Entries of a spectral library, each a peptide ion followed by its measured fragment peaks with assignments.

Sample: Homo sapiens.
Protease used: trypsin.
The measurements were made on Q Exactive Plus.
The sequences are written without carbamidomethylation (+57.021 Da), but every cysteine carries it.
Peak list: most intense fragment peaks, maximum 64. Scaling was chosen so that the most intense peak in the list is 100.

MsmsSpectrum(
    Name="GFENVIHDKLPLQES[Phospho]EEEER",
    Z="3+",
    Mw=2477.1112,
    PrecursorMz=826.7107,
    masses=[120.081, 129.102, 136.063, 147.112, 152.056, 175.119, 177.102, 183.149, 186.124, 205.096, 211.144, 214.119, 234.133, 244.092, 251.150, 253.092, 264.119, 297.155, 304.161, 312.049, 334.140, 339.203, 381.187, 433.203, 448.182, 468.246, 476.260, 491.786, 494.270, 500.697, 502.230, 519.255, 530.222, 547.252, 562.248, 568.300, 589.344, 605.767, 607.355, 614.274, 663.267, 691.286, 760.305, 769.368, 777.385, 792.379, 794.064, 794.377, 797.401, 852.401, 860.908, 871.340, 889.350, 912.419, 917.453, 1000.381, 1017.410, 1024.008, 1040.510, 1135.584, 1153.597, 1227.546, 1325.522, 1340.641],
    heights=[29, 18, 17, 10, 39, 25, 50, 19, 4, 28, 16, 9, 4, 14, 10, 13, 4, 8, 24, 4, 9, 17, 9, 12, 8, 4, 18, 7, 18, 5, 16, 9, 12, 23, 13, 8, 18, 5, 11, 34, 21, 12, 19, 12, 15, 7, 16, 13, 8, 10, 50, 15, 47, 11, 17, 32, 21, 14, 13, 28, 25, 100, 19, 13],
    annotation=["imm(F)", "", "", "", "", "y1", "a2", "int(LP-CO)", "int(NV-CO)", "b2", "int(LP)", "int(NV)", "", "int(EN)", "int(IH)", "int(HD)", "", "", "y2", "", "b3", "int(PLQ)", "int(HDK)", "y3", "b4", "int(PLQE)", "", "", "int(IHDK)", "", "", "a5", "b5-NH3", "b5", "y4", "b10-H2O^2+", "", "", "", "y10-H3PO4^2+", "y10^2+", "y5", "y6-H3PO4", "", "", "y13-H3PO4^2+", "", "", "", "", "y14-H3PO4^2+", "", "y7-H3PO4", "b8", "y15-H3PO4^2+", "", "y8-H3PO4", "y17-H3PO4^2+", "b9", "b10-H2O", "b10", "y10-H3PO4", "y10", "y11-H3PO4"]
)
Confidence: near certain, 99%

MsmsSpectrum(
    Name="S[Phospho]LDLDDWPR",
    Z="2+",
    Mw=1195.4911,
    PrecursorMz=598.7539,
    masses=[120.081, 126.091, 126.336, 128.983, 129.102, 136.067, 152.056, 155.117, 156.074, 159.091, 173.128, 175.118, 183.113, 197.129, 201.123, 226.155, 238.119, 252.133, 253.093, 255.144, 272.171, 280.129, 298.139, 312.049, 331.101, 383.233, 458.251, 573.279, 688.303, 801.384, 916.414],
    heights=[24, 8, 5, 5, 13, 58, 37, 38, 4, 7, 6, 25, 11, 5, 30, 6, 8, 13, 8, 8, 39, 8, 100, 6, 5, 6, 68, 44, 59, 81, 31],
    annotation=["", "", "", "", "", "", "", "", "", "imm(W)", "", "y1", "b2-H3PO4", "", "", "", "", "", "a2", "y2-NH3", "y2", "", "b3-H3PO4", "", "", "", "y3", "y4", "y5", "y6", "y7"]
)
Confidence: near certain, 99%

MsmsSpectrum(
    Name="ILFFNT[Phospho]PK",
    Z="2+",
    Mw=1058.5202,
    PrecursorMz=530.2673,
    masses=[120.080, 120.891, 136.061, 140.144, 152.056, 154.161, 198.087, 199.180, 227.175, 244.164, 254.177, 267.148, 275.586, 295.142, 309.190, 319.761, 327.202, 441.244, 487.908, 492.224, 539.221, 588.311, 686.288, 735.382, 753.392, 833.356],
    heights=[27, 6, 10, 5, 11, 5, 9, 100, 28, 44, 6, 6, 5, 11, 6, 6, 36, 12, 7, 32, 9, 10, 36, 52, 18, 85],
    annotation=["imm(F)", "", "", "", "", "", "", "a2", "b2", "y2", "", "int(FF-CO)", "", "int(FF)", "", "", "y3-H3PO4", "y4-H3PO4", "", "", "y4", "y5-H3PO4", "y5", "y6-H3PO4", "", "y6"]
)
Confidence: near certain, 99%

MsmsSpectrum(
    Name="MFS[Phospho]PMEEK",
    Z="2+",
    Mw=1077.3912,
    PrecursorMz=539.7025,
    masses=[120.081, 129.102, 130.082, 132.080, 136.072, 141.066, 143.117, 147.112, 152.056, 155.081, 167.081, 171.113, 173.091, 175.118, 184.071, 195.077, 199.180, 201.105, 204.134, 206.099, 217.097, 223.107, 229.099, 231.112, 240.134, 251.120, 258.144, 276.155, 279.117, 298.121, 315.075, 317.217, 323.133, 333.192, 343.145, 348.138, 351.659, 358.143, 375.168, 387.186, 390.723, 396.097, 405.195, 416.682, 425.192, 427.163, 430.204, 430.300, 446.113, 487.184, 501.241, 536.238, 543.332, 556.210, 574.228, 602.287, 633.288, 640.384, 684.302, 702.307, 730.303, 753.397, 800.285, 849.378],
    heights=[73, 49, 21, 11, 15, 4, 25, 31, 10, 4, 10, 6, 6, 12, 5, 10, 10, 5, 20, 47, 5, 11, 6, 15, 10, 100, 29, 28, 18, 24, 4, 11, 5, 4, 13, 19, 11, 18, 4, 42, 7, 4, 18, 4, 20, 13, 14, 11, 6, 10, 10, 17, 7, 11, 13, 16, 86, 14, 15, 59, 52, 16, 13, 80],
    annotation=["imm(F)", "y1-H2O", "", "", "", "", "", "y1", "", "", "", "", "", "", "", "", "", "int(PM-CO)", "", "", "", "", "int(PM)", "", "", "a2", "y2-H2O", "y2", "b2", "", "int(FS[Phospho])", "", "", "", "", "b3-H3PO4", "y6-H3PO4^2+", "int(PME)", "", "y3-H2O", "", "int(S[Phospho]PM)", "y3", "", "y7-H3PO4^2+", "", "", "", "b3", "int(PMEE)", "", "y4", "", "", "", "", "y5", "", "", "y6-H3PO4", "", "", "y6", "y7-H3PO4"]
)
Confidence: near certain, 99%